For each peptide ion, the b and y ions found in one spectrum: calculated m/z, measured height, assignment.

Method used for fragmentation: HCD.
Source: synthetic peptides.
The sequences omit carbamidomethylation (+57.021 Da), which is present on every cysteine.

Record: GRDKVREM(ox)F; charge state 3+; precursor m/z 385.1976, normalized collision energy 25
[166.09,328] y1
[214.13,31] b2
[229.13,29] b4++
[278.66,71] b5++
[313.12,32] y2
[329.16,141] b3
[356.71,123] b6++
[413.22,50] y6++
[421.24,327] b7++
[457.25,149] b4
[470.73,14] y7++
[494.75,999] b8++
[598.27,116] y4
[697.33,53] y5

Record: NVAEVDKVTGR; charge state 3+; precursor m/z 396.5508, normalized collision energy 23
[167.10,6] y3++
[175.12,4] y1
[214.12,81] b2
[216.63,9] y4++
[232.14,17] y2
[280.68,14] y5++
[285.16,7] b3
[333.19,79] y3
[338.19,46] y6++
[387.73,101] y7++
[414.20,2] b4
[432.26,43] y4
[452.25,112] y8++
[478.76,15] b9++
[487.77,999] y9++
[507.27,1] b10++
[513.27,1] b5
[537.30,82] y10++
[560.35,16] y5
[628.29,1] b6
[675.38,23] y6
[774.45,14] y7
[903.49,1] y8

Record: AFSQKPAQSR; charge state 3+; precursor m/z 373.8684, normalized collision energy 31
[175.12,129] y1
[219.11,80] b2
[262.15,51] y2
[279.65,25] y5++
[343.70,95] y6++
[390.21,15] y3
[451.25,127] y8++
[461.25,61] y4
[524.78,14] y9++
[558.30,999] y5
[686.39,220] y6

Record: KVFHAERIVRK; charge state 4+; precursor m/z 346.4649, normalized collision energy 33
[147.11,42] y1
[303.21,31] y2
[336.24,88] y5++
[336.87,588] y8+++
[375.24,27] b3
[385.90,179] y9+++
[400.76,137] y6++
[402.28,58] y3
[418.92,70] y10+++
[436.28,989] y7++
[504.81,999] y8++
[515.37,82] y4
[578.34,659] y9++
[583.34,37] b5

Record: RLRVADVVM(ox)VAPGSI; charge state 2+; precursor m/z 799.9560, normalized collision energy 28
[219.13,64] y2
[373.21,844] y4
[426.29,37] b3
[444.25,252] y5
[455.29,54] b8++
[528.80,155] b9++
[578.34,229] b10++
[596.40,37] b5
[613.86,999] b11++
[662.38,46] b12++
[690.89,73] b13++
[711.43,868] b6
[734.41,209] b14++
[888.49,50] y9
[909.56,46] b8
[1155.67,34] b10
[1226.70,173] b11